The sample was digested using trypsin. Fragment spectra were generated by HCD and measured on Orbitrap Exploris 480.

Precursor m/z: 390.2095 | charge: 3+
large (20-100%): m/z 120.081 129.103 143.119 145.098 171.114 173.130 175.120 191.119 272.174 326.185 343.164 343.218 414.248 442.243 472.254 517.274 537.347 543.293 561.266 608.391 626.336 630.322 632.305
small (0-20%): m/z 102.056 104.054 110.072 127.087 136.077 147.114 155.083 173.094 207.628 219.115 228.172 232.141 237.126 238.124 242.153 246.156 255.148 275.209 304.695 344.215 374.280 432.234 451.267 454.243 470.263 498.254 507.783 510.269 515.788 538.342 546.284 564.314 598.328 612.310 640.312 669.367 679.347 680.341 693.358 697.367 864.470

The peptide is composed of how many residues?
11 residues.

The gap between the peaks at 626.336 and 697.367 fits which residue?
The gap amounts to 71.031; the matching residue is alanine (A) at residue mass 71.037.

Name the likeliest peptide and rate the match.
ARDVPSAEAPR
Confidence: very strong

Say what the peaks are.
102.056 is imm E, 175.120 is y1, 255.148 is y2-NH3, 272.174 is y2, 326.185 is y3-NH3, 414.248 is a4, 442.243 is b4, 454.243 is y4-H2O, 472.254 is y4, 543.293 is y5, 612.310 is y6-H2O, 626.336 is b6, 630.322 is y6, 669.367 is a7, 680.341 is b7-NH3, 697.367 is b7

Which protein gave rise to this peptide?
histidine kinase (C3Y92_07685, A0A4P6HJS1, Solidesulfovibrio carbinolicus), residues 2 to 12.

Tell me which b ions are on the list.
b4, b6 and b7.

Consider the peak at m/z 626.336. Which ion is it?
You are looking at b6 at m/z 626.336, which corresponds to the first 6 residues (ARDVPS), charge 1+.

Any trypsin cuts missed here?
Missed cleavages: 1; C-terminal to R2.